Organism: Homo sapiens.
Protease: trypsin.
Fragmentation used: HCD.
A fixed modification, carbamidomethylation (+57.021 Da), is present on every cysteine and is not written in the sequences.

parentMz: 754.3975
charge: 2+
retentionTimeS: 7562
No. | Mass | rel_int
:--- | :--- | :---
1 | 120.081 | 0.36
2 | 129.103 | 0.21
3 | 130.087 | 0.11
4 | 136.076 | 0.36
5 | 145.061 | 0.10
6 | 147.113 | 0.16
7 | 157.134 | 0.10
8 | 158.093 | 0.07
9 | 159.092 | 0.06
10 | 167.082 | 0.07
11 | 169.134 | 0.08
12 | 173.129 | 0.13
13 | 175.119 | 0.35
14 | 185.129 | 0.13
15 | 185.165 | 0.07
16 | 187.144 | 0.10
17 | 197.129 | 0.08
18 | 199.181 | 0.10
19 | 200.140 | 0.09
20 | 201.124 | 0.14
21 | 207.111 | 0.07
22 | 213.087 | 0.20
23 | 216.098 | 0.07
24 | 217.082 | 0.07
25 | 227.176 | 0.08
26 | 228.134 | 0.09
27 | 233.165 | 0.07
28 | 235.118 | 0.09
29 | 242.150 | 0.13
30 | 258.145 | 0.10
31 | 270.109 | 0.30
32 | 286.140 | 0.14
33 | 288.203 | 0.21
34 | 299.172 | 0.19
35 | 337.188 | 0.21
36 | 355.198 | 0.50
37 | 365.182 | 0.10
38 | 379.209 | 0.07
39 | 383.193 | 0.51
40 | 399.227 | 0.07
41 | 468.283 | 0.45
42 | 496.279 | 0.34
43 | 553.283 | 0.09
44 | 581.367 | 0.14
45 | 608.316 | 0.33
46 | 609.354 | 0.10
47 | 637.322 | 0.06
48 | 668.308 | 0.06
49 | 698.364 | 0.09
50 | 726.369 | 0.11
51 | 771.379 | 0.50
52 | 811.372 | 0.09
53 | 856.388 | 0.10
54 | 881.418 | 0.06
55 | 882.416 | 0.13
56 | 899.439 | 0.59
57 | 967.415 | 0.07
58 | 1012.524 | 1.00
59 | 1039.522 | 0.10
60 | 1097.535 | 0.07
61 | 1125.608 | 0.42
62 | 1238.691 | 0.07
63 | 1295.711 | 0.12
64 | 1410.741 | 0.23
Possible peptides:
1. PN(+0.98)GLILQYGTAGFR, probability 99%
Mods: deamidation on N2
Molecular formula: C69H106N18O20
Monoisotopic mass: 1506.7831 Da
Share of listed intensity explained: 66%
Bonds covered: 10 of 13
Protein: Phosphoacetylglucosamine mutase (PGM3, O95394)
Protein positions: 16-29
Fragment matches:
1012.52,y9
899.44,y8
383.19,b4
355.20,a4
771.38,y7
468.28,a5
1125.61,y10
120.08,F immonium
136.08,Y immonium
175.12,y1
496.28,b5
608.32,y6
270.11,b3
1410.74,y13
213.09,b2
286.14,int. N(+0.98)GL
242.15,int. LQ
882.42,y8-NH3
1295.71,y12
365.18,b4-H2O
199.18,int. LI-CO
227.18,int. LI
399.23,int. N(+0.98)GLI
158.09,y1-NH3
379.21,y3
1238.69,y11